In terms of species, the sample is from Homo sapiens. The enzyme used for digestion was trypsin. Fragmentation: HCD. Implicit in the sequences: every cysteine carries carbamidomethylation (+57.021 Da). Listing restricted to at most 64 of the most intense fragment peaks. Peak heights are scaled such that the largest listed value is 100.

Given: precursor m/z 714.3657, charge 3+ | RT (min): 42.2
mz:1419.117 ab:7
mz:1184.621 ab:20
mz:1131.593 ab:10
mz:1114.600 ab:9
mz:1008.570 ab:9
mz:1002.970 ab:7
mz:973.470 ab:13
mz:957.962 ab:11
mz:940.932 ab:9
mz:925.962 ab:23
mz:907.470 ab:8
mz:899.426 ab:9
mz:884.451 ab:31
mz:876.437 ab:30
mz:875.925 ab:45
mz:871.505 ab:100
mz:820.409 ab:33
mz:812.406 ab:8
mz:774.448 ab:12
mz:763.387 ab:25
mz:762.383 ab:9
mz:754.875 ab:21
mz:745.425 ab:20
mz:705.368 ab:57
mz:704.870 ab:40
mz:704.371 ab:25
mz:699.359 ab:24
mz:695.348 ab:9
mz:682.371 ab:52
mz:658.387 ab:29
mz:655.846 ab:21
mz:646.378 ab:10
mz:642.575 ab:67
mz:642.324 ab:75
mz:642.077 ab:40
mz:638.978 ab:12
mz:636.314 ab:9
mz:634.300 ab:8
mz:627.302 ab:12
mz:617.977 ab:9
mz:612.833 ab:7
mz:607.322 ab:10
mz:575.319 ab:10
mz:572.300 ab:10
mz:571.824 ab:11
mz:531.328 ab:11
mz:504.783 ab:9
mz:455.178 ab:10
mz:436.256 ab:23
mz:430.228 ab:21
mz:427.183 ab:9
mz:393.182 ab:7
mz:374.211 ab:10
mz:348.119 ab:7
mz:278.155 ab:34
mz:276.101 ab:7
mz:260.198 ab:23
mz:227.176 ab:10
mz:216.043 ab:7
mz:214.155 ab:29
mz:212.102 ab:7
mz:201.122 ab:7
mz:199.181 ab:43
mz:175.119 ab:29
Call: LLM[+15.9949]QNQSSTNHPGASIALSR (secure, 99%)
Molecular formula: C88H149N29O31S; Mass error: +2.7 ppm; Explained intensity: 38%; Backbone bonds with an ion: 11 of 19; Protein: SOSS complex subunit C (INIP, Q9NRY2); Precursor neutral mass: 2140.075 Da; Stretches of unproven order: S8-N10, G13-A14, S15-S19
Assignments: 175.119 y1, 199.181 a2, 227.176 b2, 374.211 b3, 436.256 y9(2+), 504.783 y10(2+), 638.978 y18(3+), 646.378 y6, 655.846 y13(2+), 699.359 y14(2+), 754.875 y15-NH3(2+), 763.387 y15(2+), 774.448 y8, 820.409 y16(2+), 871.505 y9, 875.925 y17-NH3(2+), 884.451 y17(2+), 925.962 y18-CH4SO(2+), 957.962 y18(2+), 1008.570 y10